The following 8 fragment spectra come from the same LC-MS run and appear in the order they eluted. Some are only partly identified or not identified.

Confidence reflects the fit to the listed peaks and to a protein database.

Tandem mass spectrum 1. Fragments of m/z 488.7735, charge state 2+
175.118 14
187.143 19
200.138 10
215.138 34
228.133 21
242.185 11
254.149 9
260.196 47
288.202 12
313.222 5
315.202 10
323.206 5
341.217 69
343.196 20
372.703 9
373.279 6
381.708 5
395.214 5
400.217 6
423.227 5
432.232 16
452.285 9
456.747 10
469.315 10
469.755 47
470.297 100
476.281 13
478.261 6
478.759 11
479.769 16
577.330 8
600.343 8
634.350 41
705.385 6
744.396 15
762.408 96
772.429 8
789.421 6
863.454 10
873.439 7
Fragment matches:
m/z 175.118: y1
m/z 288.202: y2
m/z 476.281: y4
m/z 577.330: y5
m/z 634.350: y6
m/z 705.385: y7
m/z 762.408: y8
m/z 381.708: y8^2
m/z 863.454: y9
m/z 432.232: y9^2
m/z 215.138: b2
m/z 343.196: b4
m/z 400.217: b5
m/z 744.396: y8-18
m/z 372.703: y8-18^2
m/z 423.227: y9-18^2
m/z 254.149: b3-18
m/z 187.143: a2
m/z 315.202: a4
m/z 479.769: precursor-18^2
Proposed peptide: ITGAGTSTIR
How sure: 99%
Could also be: none found
Chemical formula: C40H73N13O15 | Explained intensity: 47% | Cleavages seen: 8 of 9 | Measured neutral mass: 975.532 Da

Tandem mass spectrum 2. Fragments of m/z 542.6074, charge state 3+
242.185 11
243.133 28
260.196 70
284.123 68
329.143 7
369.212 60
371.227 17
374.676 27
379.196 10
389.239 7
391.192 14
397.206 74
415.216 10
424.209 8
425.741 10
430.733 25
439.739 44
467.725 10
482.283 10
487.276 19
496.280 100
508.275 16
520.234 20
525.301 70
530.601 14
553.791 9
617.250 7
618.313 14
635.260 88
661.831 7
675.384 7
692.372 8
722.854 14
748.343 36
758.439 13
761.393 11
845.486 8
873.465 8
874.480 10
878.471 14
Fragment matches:
m/z 391.192: y3
m/z 520.234: y4
m/z 635.260: y5
m/z 748.343: y6
m/z 374.676: y6^2
m/z 424.209: y7^2
m/z 467.725: y8^2
m/z 692.372: b6
m/z 878.471: b8
m/z 439.739: b8^2
m/z 496.280: b9^2
m/z 553.791: b10^2
m/z 618.313: b11^2
m/z 661.831: b12^2
m/z 617.250: y5-18
m/z 761.393: b7-18
m/z 430.733: b8-18^2
m/z 487.276: b9-18^2
m/z 415.216: internal SVLD
Proposed peptide: QLHDVVSVLDESER
How sure: 99%
Could also be: none found
Chemical formula: C68H112N20O26 | Explained intensity: 47% | Cleavages seen: 7 of 13 | Measured neutral mass: 1624.800 Da

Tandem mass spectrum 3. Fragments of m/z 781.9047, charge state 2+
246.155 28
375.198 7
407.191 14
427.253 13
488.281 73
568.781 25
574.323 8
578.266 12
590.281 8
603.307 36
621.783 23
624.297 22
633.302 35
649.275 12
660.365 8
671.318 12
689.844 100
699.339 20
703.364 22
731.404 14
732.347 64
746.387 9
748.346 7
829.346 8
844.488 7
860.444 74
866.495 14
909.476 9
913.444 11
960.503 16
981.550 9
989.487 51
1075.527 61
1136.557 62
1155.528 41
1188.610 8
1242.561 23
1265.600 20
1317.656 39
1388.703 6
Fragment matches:
m/z 246.155: y2
m/z 375.198: y3
m/z 488.281: y4
m/z 603.307: y5
m/z 732.347: y6
m/z 860.444: y7
m/z 989.487: y8
m/z 1136.557: y9
m/z 568.781: y9^2
m/z 1265.600: y10
m/z 633.302: y10^2
m/z 689.844: y11^2
m/z 746.387: y12^2
m/z 427.253: b4
m/z 574.323: b5
m/z 703.364: b6
m/z 960.503: b8
m/z 1075.527: b9
m/z 1188.610: b10
m/z 1317.656: b11
m/z 1388.703: b12
m/z 624.297: y10-18^2
Proposed peptide: ALLEFEKEDLEAR
How sure: 99%
Could also be: none found
Chemical formula: C69H111N17O24 | Explained intensity: 76% | Cleavages seen: 12 of 12 | Measured neutral mass: 1561.795 Da

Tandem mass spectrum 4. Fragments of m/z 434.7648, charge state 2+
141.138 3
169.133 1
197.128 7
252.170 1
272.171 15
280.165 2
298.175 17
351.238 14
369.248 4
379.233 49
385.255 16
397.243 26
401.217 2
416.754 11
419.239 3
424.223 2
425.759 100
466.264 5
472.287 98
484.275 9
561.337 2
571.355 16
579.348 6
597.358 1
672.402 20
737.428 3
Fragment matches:
m/z 272.171: y2
m/z 385.255: y3
m/z 484.275: b4
m/z 597.358: b5
m/z 737.428: y6-18
m/z 466.264: b4-18
m/z 579.348: b5-18
m/z 425.759: precursor-18^2
Proposed peptide: LLEQIPR
How sure: 60%
Could also be: other (40%)
Measured neutral mass: 867.515 Da

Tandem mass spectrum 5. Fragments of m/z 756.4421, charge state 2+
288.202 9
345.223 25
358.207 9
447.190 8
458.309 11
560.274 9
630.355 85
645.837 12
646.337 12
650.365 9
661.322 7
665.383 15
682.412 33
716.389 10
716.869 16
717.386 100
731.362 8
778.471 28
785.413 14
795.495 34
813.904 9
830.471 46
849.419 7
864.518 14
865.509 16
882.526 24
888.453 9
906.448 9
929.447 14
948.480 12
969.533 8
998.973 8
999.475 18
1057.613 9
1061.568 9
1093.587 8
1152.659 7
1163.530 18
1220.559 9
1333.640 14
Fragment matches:
m/z 630.355: y6
m/z 717.386: y7
m/z 830.471: y8
m/z 650.365: y12^2
m/z 682.412: b6
m/z 795.495: b7
m/z 882.526: b8
m/z 665.383: b6-17
m/z 778.471: b7-17
m/z 864.518: b8-18
Proposed peptide: VILENLLSPSLASR
How sure: 90%
Could also be: none found
Chemical formula: C67H118N18O21 | Explained intensity: 54% | Cleavages seen: 4 of 13 | Measured neutral mass: 1510.870 Da

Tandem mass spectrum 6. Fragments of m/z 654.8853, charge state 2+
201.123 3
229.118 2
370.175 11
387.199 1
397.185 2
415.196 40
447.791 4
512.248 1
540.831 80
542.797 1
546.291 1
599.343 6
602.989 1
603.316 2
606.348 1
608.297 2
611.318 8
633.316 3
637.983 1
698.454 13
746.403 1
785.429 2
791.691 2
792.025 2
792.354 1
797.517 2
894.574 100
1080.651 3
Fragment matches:
m/z 698.454: y6
m/z 797.517: y7
m/z 894.574: y8
m/z 447.791: y8^2
m/z 1080.651: y9
m/z 540.831: y9^2
m/z 229.118: b2
m/z 415.196: b3
m/z 512.248: b4
m/z 611.318: b5
m/z 397.185: b3-18
m/z 201.123: a2
m/z 387.199: a3
Proposed peptide: DIWPVPLTVLR
How sure: 90%
Could also be: none found
Chemical formula: C63H101N15O15 | Explained intensity: 88% | Cleavages seen: 4 of 10 | Measured neutral mass: 1307.756 Da

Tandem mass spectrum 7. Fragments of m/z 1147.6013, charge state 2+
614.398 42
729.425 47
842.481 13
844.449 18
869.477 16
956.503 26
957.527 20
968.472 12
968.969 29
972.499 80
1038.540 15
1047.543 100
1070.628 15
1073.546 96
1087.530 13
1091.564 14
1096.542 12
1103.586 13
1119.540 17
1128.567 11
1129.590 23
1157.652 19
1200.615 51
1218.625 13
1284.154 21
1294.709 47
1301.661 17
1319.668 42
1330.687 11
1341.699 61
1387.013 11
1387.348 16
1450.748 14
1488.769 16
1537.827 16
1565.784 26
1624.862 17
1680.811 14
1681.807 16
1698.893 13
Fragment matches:
m/z 614.398: y5
m/z 729.425: y6
m/z 844.449: y7
m/z 957.527: y8
m/z 1070.628: y9
m/z 1157.652: y10
m/z 1294.709: y11
m/z 1537.827: y14
m/z 1624.862: y15
m/z 869.477: y16^2
m/z 1047.543: y20^2
m/z 1450.748: b15
m/z 1565.784: b16
m/z 1680.811: b17
m/z 1038.540: y20-18^2
m/z 1119.540: b12-18
m/z 1319.668: b14-18
m/z 1681.807: b17 iso1
Proposed peptide: ISPSGDLSGSVHSLLDDLVQVR
How sure: 99%
Could also be: none found
Chemical formula: C98H164N28O35 | Explained intensity: 47% | Cleavages seen: 11 of 21 | Measured neutral mass: 2293.188 Da

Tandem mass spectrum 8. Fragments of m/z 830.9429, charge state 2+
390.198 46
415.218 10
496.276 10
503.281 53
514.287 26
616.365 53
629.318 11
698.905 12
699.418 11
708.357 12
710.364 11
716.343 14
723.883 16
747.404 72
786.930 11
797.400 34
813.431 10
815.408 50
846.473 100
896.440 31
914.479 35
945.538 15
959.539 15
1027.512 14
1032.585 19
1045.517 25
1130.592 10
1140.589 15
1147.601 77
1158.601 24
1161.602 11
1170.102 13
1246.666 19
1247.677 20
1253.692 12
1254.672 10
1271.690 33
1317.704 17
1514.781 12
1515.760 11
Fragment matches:
m/z 390.198: y4
m/z 503.281: y5
m/z 616.365: y6
m/z 747.404: y7
m/z 846.473: y8
m/z 945.538: y9
m/z 1147.601: y11
m/z 1246.666: y12
m/z 1317.704: y13
m/z 723.883: y14^2
m/z 415.218: b4
m/z 514.287: b5
m/z 629.318: b6
m/z 716.343: b7
m/z 815.408: b8
m/z 914.479: b9
m/z 1045.517: b10
m/z 1158.601: b11
m/z 1271.690: b12
m/z 1514.781: b15
m/z 496.276: b5-18
m/z 797.400: b8-18
m/z 1027.512: b10-18
m/z 1140.589: b11-18
m/z 1247.677: y12 iso1
Proposed peptide: TLEAVDSVVMLLDGAK
How sure: 99%
Could also be: none found
Chemical formula: C72H125N17O25S | Explained intensity: 80% | Cleavages seen: 12 of 15 | Measured neutral mass: 1659.871 Da

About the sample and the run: Digest: trypsin. Spectra from LTQ Orbitrap Velos, fragmentation method CID.